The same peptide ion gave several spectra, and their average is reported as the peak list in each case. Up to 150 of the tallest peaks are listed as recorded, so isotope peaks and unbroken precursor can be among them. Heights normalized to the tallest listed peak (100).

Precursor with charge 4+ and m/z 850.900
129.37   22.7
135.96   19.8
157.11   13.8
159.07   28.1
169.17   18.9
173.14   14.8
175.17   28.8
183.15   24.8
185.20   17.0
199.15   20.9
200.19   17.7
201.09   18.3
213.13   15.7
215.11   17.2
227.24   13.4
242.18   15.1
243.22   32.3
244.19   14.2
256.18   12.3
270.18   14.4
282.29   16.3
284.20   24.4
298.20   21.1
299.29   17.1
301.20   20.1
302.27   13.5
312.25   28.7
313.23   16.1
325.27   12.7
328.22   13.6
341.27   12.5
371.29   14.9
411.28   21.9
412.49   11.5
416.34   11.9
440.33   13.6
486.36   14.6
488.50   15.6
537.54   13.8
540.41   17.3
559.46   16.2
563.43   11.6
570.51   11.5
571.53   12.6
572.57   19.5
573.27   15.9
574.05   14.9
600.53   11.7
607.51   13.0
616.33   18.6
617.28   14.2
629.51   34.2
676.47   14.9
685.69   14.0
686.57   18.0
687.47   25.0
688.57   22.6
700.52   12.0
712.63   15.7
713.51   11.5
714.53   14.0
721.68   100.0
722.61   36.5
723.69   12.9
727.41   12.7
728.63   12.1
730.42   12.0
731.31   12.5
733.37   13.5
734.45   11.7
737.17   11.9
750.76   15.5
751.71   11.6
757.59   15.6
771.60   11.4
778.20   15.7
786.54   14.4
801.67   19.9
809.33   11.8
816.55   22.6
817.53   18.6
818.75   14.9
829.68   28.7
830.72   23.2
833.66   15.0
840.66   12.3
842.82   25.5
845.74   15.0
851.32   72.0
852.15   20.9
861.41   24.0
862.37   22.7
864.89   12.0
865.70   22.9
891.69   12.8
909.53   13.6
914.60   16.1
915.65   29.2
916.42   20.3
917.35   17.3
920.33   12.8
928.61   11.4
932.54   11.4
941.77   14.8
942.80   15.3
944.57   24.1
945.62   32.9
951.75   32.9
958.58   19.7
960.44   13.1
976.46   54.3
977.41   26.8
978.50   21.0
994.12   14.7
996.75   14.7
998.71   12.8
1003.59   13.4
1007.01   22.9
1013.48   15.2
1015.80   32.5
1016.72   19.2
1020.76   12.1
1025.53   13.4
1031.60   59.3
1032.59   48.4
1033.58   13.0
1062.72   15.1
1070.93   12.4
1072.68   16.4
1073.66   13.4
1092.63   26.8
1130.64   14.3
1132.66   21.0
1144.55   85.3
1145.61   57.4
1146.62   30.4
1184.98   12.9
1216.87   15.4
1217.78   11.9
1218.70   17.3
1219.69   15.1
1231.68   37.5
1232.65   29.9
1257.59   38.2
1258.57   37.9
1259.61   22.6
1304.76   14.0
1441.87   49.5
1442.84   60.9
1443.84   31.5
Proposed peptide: YHDWMQDPALLEATASEPLSLSQ(deam)EFEVHR [probable]
Modifications: deamidation on Q23
Monoisotopic mass: 3399.5718 Da
Matched intensity: 29%
Backbone bonds with an ion: 21 of 28
Order not fixed by the main ion series: Y1-H2, D3-M5, P8-A9, A13-T14, A15-S16, P18-L19
Peak annotations:
1144.55,b9
1442.84,y12
1145.61,y9
976.46,b7
1032.59,y8
1257.59,b10
1258.57,b10 13C
629.51,b10^2
945.62,y7
951.75,y17^2
1015.80,y18^2
1443.84,y12 13C
1146.62,y9 13C
1232.65,y10
915.65,b16^2
175.17,y1
312.25,y2
977.41,b7 13C
687.47,y5
861.41,b6
865.70,y15^2
816.55,y6
411.28,y3
301.20,b2
540.41,y4
1072.68,y19^2
733.37,b5
1033.58,y8 13C

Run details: The sample was taken from Zea mays. Frag. method: HCD. Fragment tolerance: 0.5 m/z.